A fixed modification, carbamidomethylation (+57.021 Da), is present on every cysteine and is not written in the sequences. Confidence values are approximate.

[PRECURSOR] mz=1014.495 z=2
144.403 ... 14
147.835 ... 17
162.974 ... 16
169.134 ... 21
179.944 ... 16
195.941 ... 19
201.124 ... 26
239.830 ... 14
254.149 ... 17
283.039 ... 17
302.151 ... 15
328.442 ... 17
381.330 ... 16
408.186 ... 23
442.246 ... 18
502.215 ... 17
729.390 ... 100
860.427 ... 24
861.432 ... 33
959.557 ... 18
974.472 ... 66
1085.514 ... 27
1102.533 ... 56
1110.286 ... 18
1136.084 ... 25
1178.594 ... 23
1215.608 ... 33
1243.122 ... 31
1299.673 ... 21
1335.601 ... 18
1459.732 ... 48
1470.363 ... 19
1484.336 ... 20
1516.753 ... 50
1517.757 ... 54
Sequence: EDAPVGPFLQNMPSEQIR
Match probability: 90%
Runners-up: nothing close
Modified residues: none
Molecular formula: C88H138N24O29S
Theoretical neutral mass: 2026.9782 Da
Matched intensity: 51%
From protein: Eukaryotic translation initiation factor 3 subunit A (EIF3A, A0A671XTV4)
Organism: Sparus aurata
Stretches of unproven order: E1-V5, P7-F8, P13-R18
Interpreted peaks:
254.149 → internal PVG
302.151 → internal GPF
729.390 → y6
860.427 → y7
974.472 → y8
1085.514 → y9-17
1102.533 → y9
1215.608 → y10
1459.732 → y12
1516.753 → y13
1517.757 → y13 13C

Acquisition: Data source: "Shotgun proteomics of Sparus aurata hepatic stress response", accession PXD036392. Sample species: Sparus aurata. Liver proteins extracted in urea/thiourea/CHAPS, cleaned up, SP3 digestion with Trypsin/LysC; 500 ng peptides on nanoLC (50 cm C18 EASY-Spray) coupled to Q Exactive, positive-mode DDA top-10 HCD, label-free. Sample conditions: material: liver; trial: net handling; time: 45 days. The protease here was trypsin. The measurements were made on Q Exactive.